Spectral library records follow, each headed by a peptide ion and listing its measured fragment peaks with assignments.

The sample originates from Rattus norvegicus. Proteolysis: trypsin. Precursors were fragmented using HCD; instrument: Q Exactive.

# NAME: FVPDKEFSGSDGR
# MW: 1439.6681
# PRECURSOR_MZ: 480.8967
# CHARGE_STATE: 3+
Mass;Abund;label
147.1124;3359;
169.1334;3040;
171.0762;1037;
175.1186;2791;y1
183.1129;1149;
185.0917;1178;
185.1646;7764;
189.0866;1726;
197.1285;1283;
199.0711;1082;
201.1228;5283;
213.0864;1626;
213.1593;2346;
218.1495;3357;
219.1488;10000;a2
226.1185;2032;
229.1174;1074;
231.0607;1534;
232.1397;5244;y2
244.1288;1532;
246.1808;1077;
247.1439;1736;b2
260.1957;2659;
261.1555;1208;
333.1781;981;
341.1818;2056;int(PDK)
372.2202;2271;
398.8507;1412;y11+++
410.1353;934;
434.1990;1046;y4
452.2122;1730;
470.2227;2493;int(PDKE)
483.2232;1820;y9-NH3++
491.2194;4294;y5
491.7314;1586;y9++
492.2314;2271;
501.3135;1881;
526.2831;1573;
547.3055;5073;
549.2465;1211;y10++
578.2518;5229;y6
580.7158;1327;
597.7715;4351;y11++
600.3844;2013;
617.3665;2637;
618.3613;1534;
646.3782;1980;
669.3274;1257;
694.3663;1603;
725.3206;8164;y7
728.3908;1429;
729.4070;1678;
732.3461;2101;
743.4254;1898;
746.4016;6699;
747.4065;7856;
759.4069;1305;
823.4072;1531;
832.3870;1858;
836.3463;1277;y8-H2O
846.4689;1671;
854.3608;6895;y8
982.4578;1527;y9
1097.4875;1526;y10
Probability correct: 99%

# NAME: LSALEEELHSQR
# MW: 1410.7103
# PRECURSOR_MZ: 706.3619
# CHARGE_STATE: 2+
Mass;Abund;label
147.1129;1321;
155.0813;2396;
169.1339;645;
173.0920;6826;
173.1287;1141;a2
175.1191;2140;y1
183.1129;1339;b2-H2O
199.1075;1429;
201.0867;5239;
201.1228;1039;b2
227.1020;1379;
227.1389;603;
230.0774;1466;
243.1330;555;
254.1494;2524;b3-H2O
258.1086;1616;
258.1447;1816;
272.1697;3252;
276.1554;1699;
283.1399;2114;
284.0877;672;
301.1499;544;
327.2025;1896;
341.1084;1175;
390.2087;1891;y3
391.2010;3145;
394.1718;1033;
412.1831;558;
440.1761;1242;
483.2202;1135;
501.2301;1962;
505.2270;3552;
527.2697;2079;y4
570.7873;664;y9++
599.3156;540;
618.3097;3596;
640.3522;670;y5
642.3250;9697;
642.4252;643;
650.3210;602;
665.8323;564;
666.8437;566;
690.3525;518;
697.8539;525;prec-NH3++
719.3600;4526;
730.3686;1350;
769.3932;1987;y6
777.3441;648;
831.4223;1858;
846.8420;541;
864.4072;526;
865.3985;561;
882.4198;10000;
897.3698;550;
898.4385;3770;y7
961.8807;537;
968.4748;558;
982.4916;645;
1027.4779;3884;y8
1038.5021;2023;
1140.5642;1172;y9
1153.5447;521;
1210.5604;2996;
1211.5635;3831;
Probability correct: 99%

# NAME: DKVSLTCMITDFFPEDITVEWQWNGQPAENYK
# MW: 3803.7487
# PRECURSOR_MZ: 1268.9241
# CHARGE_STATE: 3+
Mass;Abund;label
147.1127;419;y1
159.0917;823;imm. W
169.0971;302;int(PA)
201.1234;491;int(SL)
227.1015;505;b2-NH3
298.1177;590;
298.1436;304;
310.1754;834;y2
315.1437;486;int(WQ)
330.1653;471;int(ITD)
342.1291;3262;int(PED)
343.1968;424;b3
407.1913;297;y3-NH3
412.1820;846;int(PAEN)
424.2176;1600;y3
426.1748;332;
427.2202;512;
455.2131;972;int(PEDI)
486.2108;303;int(QWNG)
489.1986;554;int(FPED)
518.2143;294;
535.2480;412;y4-H2O
538.2515;1379;
547.2506;411;
553.2623;938;y4
556.2607;467;int(PEDIT)
575.2417;526;int(PAENY)
624.3023;382;y5
637.3264;516;
655.3282;365;int(PEDITV)
703.3417;639;y6-H2O
704.3287;909;y6-NH3
721.3505;10000;y6
766.3513;427;
783.3289;359;
784.3766;503;
832.3876;706;y7-NH3
878.4097;549;b8
906.4319;2089;y8
908.4232;281;
931.4398;312;
965.4437;329;
991.4952;919;b9
992.4861;394;
1003.4504;327;y9-NH3
1020.4729;1846;y9
1098.5081;378;
1189.5367;868;
1206.5499;2423;y10
1207.5549;2634;b11
1317.5851;668;y11-NH3
1318.6068;692;
1319.5845;374;
1334.6125;760;y11
1354.6483;926;b12
1356.6234;313;
1483.6785;488;b13-H2O
1501.6938;2030;b13
1504.6826;627;
1520.6895;1109;y12
1632.7258;281;
1649.7339;1207;y13
1748.7942;294;y14
1850.8536;388;
Probability correct: 99%

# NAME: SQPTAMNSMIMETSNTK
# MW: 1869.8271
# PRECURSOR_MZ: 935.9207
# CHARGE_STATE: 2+
Mass;Abund;label
144.0652;1140;
147.1125;583;y1
159.0912;546;
164.0345;534;
168.0654;4739;
171.1129;2830;int(PT-CO)
181.0610;2756;
181.0963;2542;int(PT-H2O)
186.0758;2559;
199.0707;1704;b2-NH3
199.1077;3120;int(PT)
202.0820;522;int(NS)
204.0861;8906;
216.0974;8555;b2
248.1604;2140;y2
252.1338;4180;int(PTA-H2O)
270.1440;4885;int(PTA)
325.1854;664;
362.2029;1707;y3
366.1389;2378;
373.1906;1342;
381.1736;566;
401.1835;1840;int(PTAM)
449.2359;3284;y4
467.2247;1709;b5-H2O
485.2339;745;b5
498.1970;656;
515.2283;1874;int(PTAMN)
550.2824;6909;y5
567.2211;1205;
584.2499;581;
585.2364;1322;
602.2542;1144;
661.3050;614;
679.3259;4749;y6
707.3707;496;
733.3049;614;
792.3553;602;y7-H2O
802.3594;496;
810.3629;10000;y7
819.3706;1449;y15-H2O++
819.8634;1946;y15-NH3++
828.3727;9365;y15++
846.3898;645;
864.9183;542;
883.3834;478;
923.4472;6016;y8
977.4231;601;
1054.4901;4329;y9
1141.5239;6382;y10
1238.5403;595;y11-NH3
1255.5629;8096;y11
1257.5477;757;
1386.6011;7285;y12
1403.6038;1127;
1404.5891;1133;b13-H2O
1413.7284;738;
1457.6400;5010;y13
1547.6340;1371;
1548.6422;1744;
1558.6927;1880;y14
1569.6816;614;
1637.7362;686;y15-H2O
1655.7457;6846;y15
Probability correct: 99%

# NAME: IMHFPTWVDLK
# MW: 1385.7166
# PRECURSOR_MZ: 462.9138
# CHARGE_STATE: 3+
Mass;Abund;label
147.1127;4070;y1
159.0915;8730;imm. W
169.1333;3455;
170.0600;1186;
173.0559;410;
175.1189;1201;
187.0863;834;
199.1800;696;
201.1227;1282;
215.1022;619;int(VD)
217.1365;2395;a2
223.0634;1043;
225.0423;807;
241.1112;715;int(MH-CO)
242.1859;1027;y2-H2O
252.0807;877;
257.1393;2108;int(HF-CO)
258.1613;679;
260.1965;10000;y2
269.1062;5044;int(MH)
285.1341;3518;int(HF)
288.1342;729;int(TW)
288.2024;2715;
299.0629;1353;
322.1759;911;y5-NH3++
341.6719;1626;
350.1863;426;
359.0281;2849;
361.0266;1013;
364.1800;408;b6++
367.1756;344;
375.2224;3845;y3
382.1899;7759;b3
384.1515;1242;
401.1812;1541;int(WVD)
407.1950;813;
410.1845;372;
416.1745;4155;int(MHF)
430.0883;422;
434.2208;369;
444.1696;1071;
474.2913;4211;y4
483.2386;413;
501.2620;1638;a4
505.2785;684;
529.2579;4207;b4
541.2252;407;
581.3297;1138;
596.2656;371;
599.2857;373;int(PTWVD)
614.3602;811;
635.3486;613;
660.3702;3879;y5
706.3330;360;
709.3441;745;b6-H2O
727.3582;1417;b6
728.3524;695;
743.4084;385;y6-H2O
747.4003;768;
761.4164;1010;y6
771.3956;882;
840.4572;1113;y7-H2O
858.4698;1986;y7
1005.5393;1072;y8
Probability correct: 99%

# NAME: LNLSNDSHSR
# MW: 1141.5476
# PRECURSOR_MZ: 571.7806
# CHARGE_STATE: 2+
Mass;Abund;label
147.1122;1202;
156.0765;1798;
158.9638;4839;
160.4191;644;
175.1187;4363;y1
176.7240;637;
183.1123;1383;
198.8106;702;
200.1389;2184;a2
207.0871;859;
215.1383;974;
228.1336;7617;b2
252.1088;1755;
297.0927;751;
318.6685;798;
396.6721;869;
401.6749;1234;y7++
486.2410;5283;y4
493.2175;1724;
499.2582;1005;
499.7662;1063;
509.7281;1582;
518.7301;1193;
531.7336;1257;
545.7217;1154;
563.2385;3721;
624.6982;1029;
715.3092;1798;y6
757.3703;1111;
772.3990;1259;
802.3406;10000;y7
827.4385;1145;
915.4271;5083;y8
1030.1367;1482;
1040.4314;1232;
Probability correct: 99%